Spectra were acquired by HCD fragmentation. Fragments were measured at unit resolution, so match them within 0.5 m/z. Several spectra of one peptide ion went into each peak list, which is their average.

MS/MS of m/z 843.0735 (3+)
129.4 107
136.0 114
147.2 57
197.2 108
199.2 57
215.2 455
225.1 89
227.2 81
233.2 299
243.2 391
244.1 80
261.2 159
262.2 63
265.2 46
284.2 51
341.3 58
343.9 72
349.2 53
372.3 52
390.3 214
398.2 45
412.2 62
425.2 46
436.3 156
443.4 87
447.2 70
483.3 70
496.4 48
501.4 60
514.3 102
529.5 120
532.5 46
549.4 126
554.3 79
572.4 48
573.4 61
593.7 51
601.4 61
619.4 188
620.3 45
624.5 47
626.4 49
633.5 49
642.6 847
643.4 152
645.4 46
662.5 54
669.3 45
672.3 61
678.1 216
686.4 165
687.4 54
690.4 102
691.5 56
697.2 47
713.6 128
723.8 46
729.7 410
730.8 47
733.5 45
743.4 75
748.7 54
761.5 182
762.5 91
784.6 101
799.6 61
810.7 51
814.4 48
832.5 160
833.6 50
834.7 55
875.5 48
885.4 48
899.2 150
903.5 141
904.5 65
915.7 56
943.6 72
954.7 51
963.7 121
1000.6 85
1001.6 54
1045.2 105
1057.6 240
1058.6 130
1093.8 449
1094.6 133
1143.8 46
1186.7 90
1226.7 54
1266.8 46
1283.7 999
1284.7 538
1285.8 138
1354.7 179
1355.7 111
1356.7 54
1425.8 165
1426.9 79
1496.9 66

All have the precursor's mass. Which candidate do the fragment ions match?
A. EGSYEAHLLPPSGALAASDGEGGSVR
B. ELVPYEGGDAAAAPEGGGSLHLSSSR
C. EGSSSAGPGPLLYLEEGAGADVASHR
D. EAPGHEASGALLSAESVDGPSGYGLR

Option B: ELVPYEGGDAAAAPEGGGSLHLSSSR. b and y ion matches: 4 for A, 28 for B, 1 for C and 3 for D.

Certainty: 99%
Marked peaks: 349.2 -> y3 | 436.3 -> y4 | 549.4 -> y5 | 686.4 -> y6 | 343.9 -> y6 2+ | 799.6 -> y7 | 943.6 -> y9 | 1000.6 -> y10 | 1057.6 -> y11 | 529.5 -> y11 2+ | 1186.7 -> y12 | 1283.7 -> y13 | 642.6 -> y13 2+ | 1354.7 -> y14 | 678.1 -> y14 2+ | 1425.8 -> y15 | 713.6 -> y15 2+ | 1496.9 -> y16 | 784.6 -> y17 2+ | 899.2 -> y20 2+ | 963.7 -> y21 2+ | 1045.2 -> y22 2+ | 1093.8 -> y23 2+ | 729.7 -> y23 3+ | 243.2 -> b2 | 225.1 -> b2-H2O | 215.2 -> a2 | 687.4 -> y6 isotope | 1001.6 -> y10 isotope | 1058.6 -> y11 isotope | 1284.7 -> y13 isotope | 1355.7 -> y14 isotope | 1426.9 -> y15 isotope